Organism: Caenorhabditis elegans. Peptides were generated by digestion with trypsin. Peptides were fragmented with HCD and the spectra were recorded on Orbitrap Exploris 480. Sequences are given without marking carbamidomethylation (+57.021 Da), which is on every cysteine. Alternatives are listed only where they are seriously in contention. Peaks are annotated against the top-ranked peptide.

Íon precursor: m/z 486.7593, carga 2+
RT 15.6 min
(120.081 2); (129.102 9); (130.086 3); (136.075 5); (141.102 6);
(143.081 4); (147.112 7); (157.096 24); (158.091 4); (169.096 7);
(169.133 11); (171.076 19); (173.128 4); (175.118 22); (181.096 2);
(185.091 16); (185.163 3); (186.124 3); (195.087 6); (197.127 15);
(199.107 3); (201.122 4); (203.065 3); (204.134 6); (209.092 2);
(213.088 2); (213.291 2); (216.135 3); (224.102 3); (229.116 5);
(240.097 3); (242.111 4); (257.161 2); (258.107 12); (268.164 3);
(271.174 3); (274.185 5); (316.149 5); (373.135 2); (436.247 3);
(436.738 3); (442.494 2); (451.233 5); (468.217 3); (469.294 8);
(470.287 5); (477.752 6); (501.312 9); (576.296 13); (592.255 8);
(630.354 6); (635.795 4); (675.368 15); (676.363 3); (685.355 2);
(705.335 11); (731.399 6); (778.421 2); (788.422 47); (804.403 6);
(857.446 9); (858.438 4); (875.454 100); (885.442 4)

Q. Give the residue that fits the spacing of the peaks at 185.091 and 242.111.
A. The gap is 57.020, which matches glycine (G), residue mass 57.021.

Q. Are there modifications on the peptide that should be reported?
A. No modifications to list.

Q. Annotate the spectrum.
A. 157.096 is a2, 158.091 is y1-NH3, 175.118 is y1, 185.091 is b2, 224.102 is b3-H2O, 242.111 is b3, 257.161 is y2-NH3, 274.185 is y2, 477.752 is parent-H2O^2+, 501.312 is y4, 630.354 is y5, 731.399 is y6, 788.422 is y7, 857.446 is y8-H2O, 875.454 is y8

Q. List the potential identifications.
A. PSGTENIVR
Reliability: confident
Alternatives: none found

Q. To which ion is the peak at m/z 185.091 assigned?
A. The signal at m/z 185.091 corresponds to b2, namely the first 2 residues (PS), charge 1+.

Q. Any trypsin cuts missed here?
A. No.

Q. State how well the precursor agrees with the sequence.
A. With a calculated m/z of 486.7591, the error comes to +0.5 ppm.

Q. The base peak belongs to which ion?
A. The peak at m/z 875.454 is assigned to y8, which represents the last 8 residues (SGTENIVR), charge 1+.